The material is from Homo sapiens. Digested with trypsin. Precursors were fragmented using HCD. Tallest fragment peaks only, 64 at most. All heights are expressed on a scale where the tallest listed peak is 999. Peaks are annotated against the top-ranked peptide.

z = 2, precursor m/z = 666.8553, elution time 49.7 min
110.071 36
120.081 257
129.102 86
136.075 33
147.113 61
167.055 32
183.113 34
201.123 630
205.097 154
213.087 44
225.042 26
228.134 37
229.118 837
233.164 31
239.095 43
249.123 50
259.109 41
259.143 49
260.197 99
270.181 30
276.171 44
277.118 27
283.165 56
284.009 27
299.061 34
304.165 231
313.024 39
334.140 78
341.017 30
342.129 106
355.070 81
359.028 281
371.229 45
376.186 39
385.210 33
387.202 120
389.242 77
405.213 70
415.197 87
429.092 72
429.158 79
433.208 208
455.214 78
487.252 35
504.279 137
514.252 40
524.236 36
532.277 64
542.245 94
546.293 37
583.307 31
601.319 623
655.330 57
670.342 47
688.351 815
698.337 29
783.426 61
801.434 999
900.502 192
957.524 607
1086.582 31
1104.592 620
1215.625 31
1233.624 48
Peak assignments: 147.11 -> y1 | 260.20 -> y2 | 389.24 -> y3 | 601.32 -> y5 | 688.35 -> y6 | 801.43 -> y7 | 900.50 -> y8 | 957.52 -> y9 | 1104.59 -> y10 | 229.12 -> b2 | 376.19 -> b3 | 433.21 -> b4 | 532.28 -> b5 | 129.10 -> y1-H2O | 371.23 -> y3-H2O | 583.31 -> y5-H2O | 670.34 -> y6-H2O | 783.43 -> y7-H2O | 1086.58 -> y10-H2O | 1215.63 -> y11-H2O | 415.20 -> b4-H2O | 201.12 -> a2 | 405.21 -> a4 | 504.28 -> a5 | 205.10 -> FG internal | 213.09 -> PD internal | 249.12 -> Q(+0.98)F-CO internal | 270.18 -> GVL internal | 277.12 -> Q(+0.98)F internal | 304.17 -> FGV internal | 334.14 -> Q(+0.98)FG internal | 342.13 -> PDE internal | 429.16 -> SPDE internal | 455.21 -> PDEL internal | 120.08 -> immonium F
Putative peptide: VQ(+0.98)FGVLSPDELK (confident)
Modifications: deamidation on Q2 | Formula: C61H97N13O20 | Precursor mass error: -0.9 ppm | Backbone bonds with an ion: 9 of 11 | Source protein: DNA-directed RNA polymerase II subunit RPB1 (POLR2A, P24928) | Protein's organism: Homo sapiens | Measured neutral mass: 1331.696 Da | Residues whose order the peaks leave open: V1-Q2, P8-D9